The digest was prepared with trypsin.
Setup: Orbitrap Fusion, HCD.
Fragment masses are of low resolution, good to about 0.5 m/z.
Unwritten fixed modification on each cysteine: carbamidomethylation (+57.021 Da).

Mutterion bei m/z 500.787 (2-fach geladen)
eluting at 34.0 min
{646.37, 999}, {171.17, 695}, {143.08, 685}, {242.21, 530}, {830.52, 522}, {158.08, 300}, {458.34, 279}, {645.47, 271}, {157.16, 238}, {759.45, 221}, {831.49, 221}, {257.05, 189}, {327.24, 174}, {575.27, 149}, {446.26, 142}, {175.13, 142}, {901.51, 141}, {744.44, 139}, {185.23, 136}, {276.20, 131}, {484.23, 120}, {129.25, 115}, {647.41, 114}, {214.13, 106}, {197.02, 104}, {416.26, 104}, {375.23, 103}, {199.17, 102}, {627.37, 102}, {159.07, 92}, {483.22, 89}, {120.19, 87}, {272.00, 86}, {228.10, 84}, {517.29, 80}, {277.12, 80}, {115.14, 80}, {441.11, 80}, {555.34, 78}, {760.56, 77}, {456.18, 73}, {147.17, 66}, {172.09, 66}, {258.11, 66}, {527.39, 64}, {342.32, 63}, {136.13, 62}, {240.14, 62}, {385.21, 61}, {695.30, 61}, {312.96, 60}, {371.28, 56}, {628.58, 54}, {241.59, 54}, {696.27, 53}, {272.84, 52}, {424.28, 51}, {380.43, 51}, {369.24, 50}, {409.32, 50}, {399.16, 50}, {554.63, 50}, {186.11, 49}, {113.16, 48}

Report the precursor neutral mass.
999.559 Da, obtained as 2 × (m/z − 1.00728).

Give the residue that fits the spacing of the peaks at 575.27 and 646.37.
That is a gap of 71.10, so it matches alanine (A) (residue mass 71.04).

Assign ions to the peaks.
y6 646.37, b2 171.17, a2 143.08, b3 242.21, y8 830.52, y7 759.45, y8 13C 831.49, a4 327.24, y5 575.27, y4 446.26, y9 901.51, y2 276.20, y6 13C 647.41, a3 214.13, y3 375.23, b6 555.34, y7 13C 760.56, y1 147.17, a6 527.39, y7 2+ 380.43

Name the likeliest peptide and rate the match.
1. VAAIAEAVEK, very strong

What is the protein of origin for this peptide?
Gamma-glutamyl phosphate reductase (proA, A9W6Q2), residues 91 to 100.

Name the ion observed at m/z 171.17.
The peak at m/z 171.17 is b2: the first 2 residues (VA), charge 1+.

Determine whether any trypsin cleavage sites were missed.
The peptide contains none.